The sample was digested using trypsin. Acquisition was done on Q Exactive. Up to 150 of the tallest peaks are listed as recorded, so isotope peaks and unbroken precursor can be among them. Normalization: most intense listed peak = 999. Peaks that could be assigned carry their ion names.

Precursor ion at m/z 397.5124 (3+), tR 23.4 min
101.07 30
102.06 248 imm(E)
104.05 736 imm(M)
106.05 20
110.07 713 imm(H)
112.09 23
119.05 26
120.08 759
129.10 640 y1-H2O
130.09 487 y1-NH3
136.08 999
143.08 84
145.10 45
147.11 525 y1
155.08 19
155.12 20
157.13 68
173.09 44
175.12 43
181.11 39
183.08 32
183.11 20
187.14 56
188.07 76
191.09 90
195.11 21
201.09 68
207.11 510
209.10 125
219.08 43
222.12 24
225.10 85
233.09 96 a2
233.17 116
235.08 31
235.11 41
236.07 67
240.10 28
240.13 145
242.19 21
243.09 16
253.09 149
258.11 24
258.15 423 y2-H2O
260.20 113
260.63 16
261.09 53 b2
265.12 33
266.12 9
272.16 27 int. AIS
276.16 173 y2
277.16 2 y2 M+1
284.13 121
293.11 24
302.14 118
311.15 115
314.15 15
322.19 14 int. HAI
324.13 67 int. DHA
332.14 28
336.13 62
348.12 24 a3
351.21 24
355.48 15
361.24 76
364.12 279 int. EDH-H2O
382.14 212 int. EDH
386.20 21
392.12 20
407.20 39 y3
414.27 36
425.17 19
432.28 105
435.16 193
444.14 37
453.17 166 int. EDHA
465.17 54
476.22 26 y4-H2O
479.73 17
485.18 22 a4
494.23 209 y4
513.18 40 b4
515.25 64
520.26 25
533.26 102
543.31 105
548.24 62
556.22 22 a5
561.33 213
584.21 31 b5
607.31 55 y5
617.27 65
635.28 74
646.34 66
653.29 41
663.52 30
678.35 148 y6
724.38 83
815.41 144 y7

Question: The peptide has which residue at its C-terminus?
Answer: K, lysine.

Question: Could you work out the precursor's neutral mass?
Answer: 1189.515 Da, obtained as 3 × (m/z − 1.00728).

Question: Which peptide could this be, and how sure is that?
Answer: MEDHAISMEK
ID confidence: 99%
Could also be: none in contention

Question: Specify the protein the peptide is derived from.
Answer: Glycine--tRNA ligase (glyQS, A0AA87NR43, Treponema medium), residues 1 to 10.